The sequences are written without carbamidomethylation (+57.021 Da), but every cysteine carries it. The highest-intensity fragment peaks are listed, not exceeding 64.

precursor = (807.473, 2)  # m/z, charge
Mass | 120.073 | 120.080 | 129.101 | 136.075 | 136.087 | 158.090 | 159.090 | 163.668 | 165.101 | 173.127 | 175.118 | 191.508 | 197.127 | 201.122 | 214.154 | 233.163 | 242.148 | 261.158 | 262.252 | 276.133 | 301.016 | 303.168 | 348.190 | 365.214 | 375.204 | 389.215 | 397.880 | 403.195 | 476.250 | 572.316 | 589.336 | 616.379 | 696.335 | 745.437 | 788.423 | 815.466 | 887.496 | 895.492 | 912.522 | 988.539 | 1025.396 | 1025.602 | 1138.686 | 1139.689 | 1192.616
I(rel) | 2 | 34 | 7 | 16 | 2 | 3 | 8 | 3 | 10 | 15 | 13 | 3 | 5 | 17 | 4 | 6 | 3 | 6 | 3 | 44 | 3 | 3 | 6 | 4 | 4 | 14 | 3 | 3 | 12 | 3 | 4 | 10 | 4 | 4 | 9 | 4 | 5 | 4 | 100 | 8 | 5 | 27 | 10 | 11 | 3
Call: TVFQIIPAGSILQAR 99%
Modifications: none
Chemical formula: C74H124N20O20
Calculated mass: 1612.9301 Da
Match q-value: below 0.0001
Organism: Nitrospira moscoviensis
Observed mass: 1612.931 Da
Order taken from the database: T1-V2, A8-A14
Fragment assignments:
175.118,y1+
815.466,y8+
912.522,y9+
1025.602,y10+
1138.686,y11+
201.122,b2+
348.190,b3+
476.250,b4+
589.336,b5+
158.090,y1-NH3+
895.492,y9-NH3+
173.127,a2+
214.154,QI-CO internal
242.148,QI internal
276.133,FQ internal
389.215,FQI internal
120.080,imm F
1139.689,y11+ M+1
Another precursor seems to contribute: FLYGFTVGDGTVAIR (2+), giving b2+ 261.158, y6+ 616.379, y8+ 788.423, y9+ 887.496, y10+ 988.539

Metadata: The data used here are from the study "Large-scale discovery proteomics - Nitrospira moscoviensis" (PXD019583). The sample material stems from Nitrospira moscoviensis. The proteins had been digested by trypsin. The experiment used Q Exactive as its mass spectrometer.